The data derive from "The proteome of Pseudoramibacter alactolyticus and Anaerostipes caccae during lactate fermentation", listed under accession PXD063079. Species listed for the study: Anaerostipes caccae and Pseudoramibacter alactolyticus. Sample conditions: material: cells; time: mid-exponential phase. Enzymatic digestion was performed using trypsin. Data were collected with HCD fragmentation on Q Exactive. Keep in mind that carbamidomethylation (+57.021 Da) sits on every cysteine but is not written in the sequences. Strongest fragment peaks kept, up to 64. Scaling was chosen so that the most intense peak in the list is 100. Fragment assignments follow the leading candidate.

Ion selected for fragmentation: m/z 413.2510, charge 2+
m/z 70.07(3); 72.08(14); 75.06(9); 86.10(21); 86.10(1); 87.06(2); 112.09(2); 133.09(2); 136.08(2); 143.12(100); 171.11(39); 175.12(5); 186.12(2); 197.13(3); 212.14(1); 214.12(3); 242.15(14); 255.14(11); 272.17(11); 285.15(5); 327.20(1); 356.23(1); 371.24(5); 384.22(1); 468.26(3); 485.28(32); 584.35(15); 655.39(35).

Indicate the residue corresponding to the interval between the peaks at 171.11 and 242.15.
Difference 71.04, in line with alanine (A) (residue mass 71.04).

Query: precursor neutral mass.
824.487 Da, obtained as 2 × (m/z − 1.00728).

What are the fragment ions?
imm. P = 70.07 | imm. V = 72.08 | imm. L/I = 86.10 | imm. N = 87.06 | imm. R-NH3 = 112.09 | a2 = 143.12 | b2 = 171.11 | y1 = 175.12 | int. VN-CO = 186.12 | int. VP = 197.13 | int. VN = 214.12 | b3 = 242.15 | y2-NH3 = 255.14 | y2 = 272.17 | int. AVN = 285.15 | y3 = 371.24 | int. AVNV = 384.22 | y4-NH3 = 468.26 | y4 = 485.28 | y5 = 584.35 | y6 = 655.39

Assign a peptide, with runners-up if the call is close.
GIAVNVPR (confident)

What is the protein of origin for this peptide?
Pyruvate:ferredoxin oxidoreductase (nifJ, E6MEU9, Pseudoramibacter alactolyticus), residues 683 to 690.

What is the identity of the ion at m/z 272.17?
What appears at m/z 272.17 is y2, namely the last 2 residues (PR), charge 1+.

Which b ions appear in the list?
b2 and b3.

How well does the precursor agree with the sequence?
The mass error is +0.7 ppm, as the calculated m/z is 413.2507.